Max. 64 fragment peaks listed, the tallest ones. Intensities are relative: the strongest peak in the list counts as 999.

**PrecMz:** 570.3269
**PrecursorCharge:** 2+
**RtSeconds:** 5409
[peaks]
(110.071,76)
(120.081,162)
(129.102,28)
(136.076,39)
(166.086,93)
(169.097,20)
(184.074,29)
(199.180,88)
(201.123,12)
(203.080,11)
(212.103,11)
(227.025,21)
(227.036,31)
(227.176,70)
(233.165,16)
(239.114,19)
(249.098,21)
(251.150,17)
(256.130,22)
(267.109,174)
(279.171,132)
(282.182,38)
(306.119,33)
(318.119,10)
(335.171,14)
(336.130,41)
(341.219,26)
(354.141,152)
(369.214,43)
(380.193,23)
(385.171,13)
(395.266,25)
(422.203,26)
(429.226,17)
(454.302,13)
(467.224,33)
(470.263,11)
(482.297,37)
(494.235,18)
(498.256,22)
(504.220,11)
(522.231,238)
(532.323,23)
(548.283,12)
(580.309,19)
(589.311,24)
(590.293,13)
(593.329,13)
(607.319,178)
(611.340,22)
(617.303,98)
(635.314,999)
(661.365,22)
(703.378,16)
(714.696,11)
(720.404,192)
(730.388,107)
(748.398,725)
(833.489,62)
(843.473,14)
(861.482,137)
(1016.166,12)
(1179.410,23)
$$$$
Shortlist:
1. HESPALILLF	99%
Elemental formula: C55H86N12O14
Precursor mass error: +0.5 ppm
Explained intensity: 85%
Interpreted peaks: Imm-H 110.071 | Imm-F 120.081 | y1 166.086 | internal PA 169.097 | internal LI-CO 199.180 | internal LI 227.176 | a2 239.114 | b2-H2O 249.098 | internal SPA 256.130 | b2 267.109 | y2 279.171 | internal PAL 282.182 | b3-H2O 336.130 | b3 354.141 | internal SPAL 369.214 | internal ESPA 385.171 | internal PALI 395.266 | a5 494.235 | b5-H2O 504.220 | b5 522.231 | a6 607.319 | b6-H2O 617.303 | b6 635.314 | a7 720.404 | b7-H2O 730.388 | b7 748.398 | a8 833.489 | b8-H2O 843.473 | b8 861.482

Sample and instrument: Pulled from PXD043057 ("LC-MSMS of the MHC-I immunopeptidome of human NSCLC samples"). Sampled organism(s): Homo sapiens. Conditions of this sample: material: lung tumor tissue; clinical group: non-small cell lung carcinoma; extract: MHC class I immunoprecipitation (W6/32), eluted peptides. Enzyme field: none; sample not digested. The instrument used was orbitrap.